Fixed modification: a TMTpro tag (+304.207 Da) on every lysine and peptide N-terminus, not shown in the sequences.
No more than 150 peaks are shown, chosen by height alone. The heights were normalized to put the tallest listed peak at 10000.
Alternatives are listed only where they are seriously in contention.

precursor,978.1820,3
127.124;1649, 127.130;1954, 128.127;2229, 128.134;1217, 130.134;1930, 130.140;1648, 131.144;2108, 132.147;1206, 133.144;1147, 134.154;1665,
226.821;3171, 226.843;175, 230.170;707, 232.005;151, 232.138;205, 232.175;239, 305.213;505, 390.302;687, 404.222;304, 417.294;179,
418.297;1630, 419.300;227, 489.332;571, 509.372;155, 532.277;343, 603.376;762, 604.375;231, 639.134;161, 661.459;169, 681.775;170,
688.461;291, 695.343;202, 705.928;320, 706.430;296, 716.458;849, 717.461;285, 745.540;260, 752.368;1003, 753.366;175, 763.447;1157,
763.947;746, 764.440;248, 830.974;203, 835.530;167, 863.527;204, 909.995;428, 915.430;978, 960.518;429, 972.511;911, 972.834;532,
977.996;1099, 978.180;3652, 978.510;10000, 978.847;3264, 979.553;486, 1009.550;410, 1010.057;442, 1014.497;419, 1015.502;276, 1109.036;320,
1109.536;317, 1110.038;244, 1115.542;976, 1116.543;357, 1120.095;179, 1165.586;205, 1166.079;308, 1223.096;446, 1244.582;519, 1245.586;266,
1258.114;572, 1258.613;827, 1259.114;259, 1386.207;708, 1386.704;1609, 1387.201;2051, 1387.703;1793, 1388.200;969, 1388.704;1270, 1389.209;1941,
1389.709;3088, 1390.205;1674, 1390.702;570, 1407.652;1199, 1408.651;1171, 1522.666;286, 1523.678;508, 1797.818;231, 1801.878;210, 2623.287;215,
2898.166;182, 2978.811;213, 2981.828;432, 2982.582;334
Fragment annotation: 232.138 y2 | 404.222 y4 | 532.277 y5 | 695.343 y6 | 752.368 y7 | 915.430 y8 | 1014.497 y9 | 1115.542 y10 | 1244.582 y11 | 1407.652 y12 | 1522.666 y13 | 1109.036 y16++ | 1165.586 y17++ | 1258.114 y19++ | 418.297 b1 | 489.332 b2 | 603.376 b3 | 716.458 b4 | 863.527 b5 | 705.928 b7++ | 763.447 b8++ | 1009.550 b12++ | 390.302 a1 | 688.461 a4 | 835.530 a5 | 972.511 prec-NH3+++ | 978.180 prec+++ | 305.213 intact tag | 127.124 reporter ion | 127.130 reporter ion | 128.127 reporter ion | 128.134 reporter ion | 130.134 reporter ion | 130.140 reporter ion | 131.144 reporter ion | 132.147 reporter ion | 133.144 reporter ion | 134.154 reporter ion | 419.300 b1 M+1 | 604.375 b3 M+1 | 706.430 b7++ M+1 | 717.461 b4 M+1 | 753.366 y7 M+1 | 763.947 b8++ M+1 | 978.510 prec+++ M+1 | 978.847 prec+++ M+2 | 1010.057 b12++ M+1 | 1015.502 y9 M+1 | 1109.536 y16++ M+1 | 1110.038 y16++ M+2 | 1116.543 y10 M+1 | 1166.079 y17++ M+1 | 1245.586 y11 M+1 | 1258.613 y19++ M+1 | 1259.114 y19++ M+2 | 1408.651 y12 M+1 | 1523.678 y13 M+1
Assignment: IANLFDKDYETVYGYQTAGR
Probability correct: 99%
Mods: only the fixed ones | Formula: C121[13C]14H204N28[15N]4O40 | Precursor neutral mass: 2931.524 Da

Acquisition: The peptides result from digestion with trypsin. Mass spectrometer used: Orbitrap Fusion Lumos.